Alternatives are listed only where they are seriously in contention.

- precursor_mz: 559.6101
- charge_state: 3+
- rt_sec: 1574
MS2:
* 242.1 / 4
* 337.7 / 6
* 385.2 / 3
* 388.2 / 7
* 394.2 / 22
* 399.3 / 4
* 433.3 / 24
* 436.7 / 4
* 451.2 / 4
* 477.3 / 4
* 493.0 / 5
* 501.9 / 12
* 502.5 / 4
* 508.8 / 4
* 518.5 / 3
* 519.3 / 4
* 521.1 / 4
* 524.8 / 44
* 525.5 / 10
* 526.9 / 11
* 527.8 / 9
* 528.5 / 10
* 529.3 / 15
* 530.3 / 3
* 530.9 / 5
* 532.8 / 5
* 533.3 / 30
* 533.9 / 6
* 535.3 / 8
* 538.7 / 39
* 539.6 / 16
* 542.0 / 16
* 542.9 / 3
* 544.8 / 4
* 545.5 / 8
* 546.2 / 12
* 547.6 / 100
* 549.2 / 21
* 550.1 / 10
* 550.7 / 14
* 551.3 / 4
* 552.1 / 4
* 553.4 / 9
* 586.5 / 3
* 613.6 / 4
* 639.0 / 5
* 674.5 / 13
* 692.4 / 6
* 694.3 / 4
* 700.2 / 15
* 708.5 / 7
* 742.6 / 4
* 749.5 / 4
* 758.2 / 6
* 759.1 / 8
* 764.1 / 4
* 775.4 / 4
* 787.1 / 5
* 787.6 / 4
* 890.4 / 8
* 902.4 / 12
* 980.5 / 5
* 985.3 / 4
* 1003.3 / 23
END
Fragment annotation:
* 394.2 = y7 2+
* 399.3 = y3
* 433.3 = b1
* 528.5 = y4 or b2-H2O
* 529.3 = b2-NH3
* 530.3 = b2-NH3 isotope
* 546.2 = b2
* 674.5 = b3
* 700.2 = y6
* 708.5 = b10 2+
* 775.4 = b4
* 890.4 = b5
* 902.4 = y8
* 1003.3 = y9
Rank 1: [+304.2071]-QLQTDSGDEHSR
Match confidence: firm
Competing matches: none
Chemical formula: C61[13C]7H110N20[15N]2O27 | Theoretical neutral mass: 1675.8086 Da | Precursor error: -0.1 ppm | Intensity explained: 25% | Backbone bonds with an ion: 8 of 11 | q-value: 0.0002 | Organism: Mus musculus | Observed mass: 1675.808 Da | Order not fixed by the main ion series: G7-E9, S11-R12

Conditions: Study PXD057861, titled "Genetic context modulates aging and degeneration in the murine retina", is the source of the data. The biological material was derived from Mus musculus. Sample conditions: material: retina; mixed conditions: nine mouse strains at 4, 12 and 18 months, both sexes, plus pooled carrier channel. The peptides result from digestion with trypsin. MS instrument: Orbitrap Eclipse | fragmentation: CID. Expect fragment mass errors of up to 0.5 m/z.